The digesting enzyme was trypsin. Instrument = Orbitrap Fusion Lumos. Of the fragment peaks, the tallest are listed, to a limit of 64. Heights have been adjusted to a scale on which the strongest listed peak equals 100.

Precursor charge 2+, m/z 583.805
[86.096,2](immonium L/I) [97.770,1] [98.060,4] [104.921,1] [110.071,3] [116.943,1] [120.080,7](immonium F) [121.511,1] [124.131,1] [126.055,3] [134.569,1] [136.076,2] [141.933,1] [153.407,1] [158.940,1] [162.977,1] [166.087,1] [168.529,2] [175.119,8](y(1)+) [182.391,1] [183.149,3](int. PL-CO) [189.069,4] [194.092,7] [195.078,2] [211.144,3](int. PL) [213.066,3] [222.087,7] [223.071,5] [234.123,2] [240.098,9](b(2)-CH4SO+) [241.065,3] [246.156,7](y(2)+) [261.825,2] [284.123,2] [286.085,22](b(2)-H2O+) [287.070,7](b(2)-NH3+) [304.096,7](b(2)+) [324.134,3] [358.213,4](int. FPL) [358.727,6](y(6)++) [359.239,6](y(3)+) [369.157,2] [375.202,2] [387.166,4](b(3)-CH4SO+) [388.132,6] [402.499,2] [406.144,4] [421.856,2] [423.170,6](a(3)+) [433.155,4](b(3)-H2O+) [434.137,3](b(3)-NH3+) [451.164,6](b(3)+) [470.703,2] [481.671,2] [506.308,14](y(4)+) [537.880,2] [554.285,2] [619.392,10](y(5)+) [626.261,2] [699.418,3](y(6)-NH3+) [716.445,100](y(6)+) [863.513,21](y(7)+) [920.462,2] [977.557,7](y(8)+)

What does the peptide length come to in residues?
9 residues.

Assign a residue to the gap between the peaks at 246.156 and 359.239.
With a residue mass of 113.084, leucine or isoleucine (L/I) matches the gap of 113.083.

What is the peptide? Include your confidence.
[Acetyl]-M[Oxidation]NFPLFIAR [high]

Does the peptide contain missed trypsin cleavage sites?
There are none.

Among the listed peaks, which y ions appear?
y1, y2, y3, y4, y5, y6, y7 and y8.